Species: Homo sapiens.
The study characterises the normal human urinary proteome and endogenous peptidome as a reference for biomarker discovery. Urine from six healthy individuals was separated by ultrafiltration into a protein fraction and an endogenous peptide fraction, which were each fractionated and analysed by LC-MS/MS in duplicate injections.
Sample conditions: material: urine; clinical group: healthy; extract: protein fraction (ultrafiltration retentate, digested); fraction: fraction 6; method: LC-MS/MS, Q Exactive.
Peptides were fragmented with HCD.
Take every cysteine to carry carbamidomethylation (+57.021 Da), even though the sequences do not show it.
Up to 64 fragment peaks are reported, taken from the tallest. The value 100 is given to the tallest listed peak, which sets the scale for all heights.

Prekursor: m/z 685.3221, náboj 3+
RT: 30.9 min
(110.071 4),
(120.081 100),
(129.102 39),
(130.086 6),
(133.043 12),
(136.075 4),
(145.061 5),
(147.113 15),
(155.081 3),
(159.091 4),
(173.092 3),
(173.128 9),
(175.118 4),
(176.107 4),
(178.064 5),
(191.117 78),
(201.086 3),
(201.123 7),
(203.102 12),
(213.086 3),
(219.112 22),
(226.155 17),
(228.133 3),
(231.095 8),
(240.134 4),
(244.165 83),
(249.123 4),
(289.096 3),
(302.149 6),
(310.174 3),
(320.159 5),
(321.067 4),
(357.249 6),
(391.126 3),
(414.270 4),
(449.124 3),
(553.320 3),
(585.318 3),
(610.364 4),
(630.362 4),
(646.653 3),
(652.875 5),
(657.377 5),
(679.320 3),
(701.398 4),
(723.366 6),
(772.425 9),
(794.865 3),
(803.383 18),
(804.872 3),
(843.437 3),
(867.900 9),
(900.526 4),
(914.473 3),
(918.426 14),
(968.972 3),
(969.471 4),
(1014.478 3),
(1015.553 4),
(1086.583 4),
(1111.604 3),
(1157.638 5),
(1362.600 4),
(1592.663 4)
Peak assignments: [(147.113, "y1"), (244.165, "y2"), (357.249, "y3"), (630.362, "y5"), (701.398, "y6"), (772.425, "y7"), (900.526, "y8"), (1015.553, "y9"), (1086.583, "y10"), (1157.638, "y11"), (723.366, "y13^2"), (803.383, "y14^2"), (867.900, "y15^2"), (918.426, "y16^2"), (219.112, "b2"), (320.159, "b3"), (129.102, "y1-18"), (130.086, "y1-17"), (226.155, "y2-18"), (794.865, "y14-17^2"), (302.149, "b3-18"), (191.117, "a2"), (679.320, "prec-18^3"), (203.102, "int. TE-28"), (213.086, "int. TE-18"), (231.095, "int. TE"), (249.123, "int. FT"), (289.096, "int. CQ"), (321.067, "int. CC"), (391.126, "int. TEC"), (449.124, "int. CCQ"), (120.081, "immonium F"), (133.043, "immonium C(cam)")]
Candidates:
#1 AFTECCQAADKAACLLPK	0.99
Elemental formula: C86H140N24O28S3
Matched intensity: 81%
Bond coverage: 14 of 17
Measured neutral mass: 2052.944 Da
Order not fixed by the main ion series: A1-F2, C6-Q7, C14-L15